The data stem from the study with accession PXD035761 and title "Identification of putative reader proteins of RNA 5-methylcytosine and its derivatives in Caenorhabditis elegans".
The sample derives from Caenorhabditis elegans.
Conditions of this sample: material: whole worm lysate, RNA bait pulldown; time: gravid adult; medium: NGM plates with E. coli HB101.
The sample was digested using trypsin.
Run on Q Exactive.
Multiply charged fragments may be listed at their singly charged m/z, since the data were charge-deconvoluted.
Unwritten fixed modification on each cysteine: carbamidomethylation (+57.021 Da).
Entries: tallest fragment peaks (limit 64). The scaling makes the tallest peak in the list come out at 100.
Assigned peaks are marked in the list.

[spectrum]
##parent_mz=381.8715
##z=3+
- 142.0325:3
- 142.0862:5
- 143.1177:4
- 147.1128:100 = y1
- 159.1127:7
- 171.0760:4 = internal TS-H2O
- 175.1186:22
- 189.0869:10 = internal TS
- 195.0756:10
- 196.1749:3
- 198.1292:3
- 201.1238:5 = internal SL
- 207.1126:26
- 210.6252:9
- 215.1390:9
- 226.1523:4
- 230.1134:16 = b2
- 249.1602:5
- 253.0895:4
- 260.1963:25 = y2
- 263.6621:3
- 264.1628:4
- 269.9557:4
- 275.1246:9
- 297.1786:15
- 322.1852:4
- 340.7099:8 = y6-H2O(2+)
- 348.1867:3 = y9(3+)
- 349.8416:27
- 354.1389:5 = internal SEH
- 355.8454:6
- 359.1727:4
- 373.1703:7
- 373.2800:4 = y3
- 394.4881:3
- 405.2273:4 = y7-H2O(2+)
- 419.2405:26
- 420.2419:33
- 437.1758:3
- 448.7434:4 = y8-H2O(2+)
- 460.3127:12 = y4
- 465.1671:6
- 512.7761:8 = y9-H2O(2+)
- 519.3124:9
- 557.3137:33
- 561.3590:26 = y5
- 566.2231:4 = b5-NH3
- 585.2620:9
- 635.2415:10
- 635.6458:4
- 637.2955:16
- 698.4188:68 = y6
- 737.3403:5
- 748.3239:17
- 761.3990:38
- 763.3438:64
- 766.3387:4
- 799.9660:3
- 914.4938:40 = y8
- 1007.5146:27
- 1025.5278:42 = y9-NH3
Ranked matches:
#1 TQSEHTSLLK	near certain
PTMs: none; Elemental formula: C48H82N14O18; Precursor error: -0.4 ppm; Matched intensity: 44%; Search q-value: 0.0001; Protein's organism: Caenorhabditis elegans; Precursor neutral mass: 1142.593 Da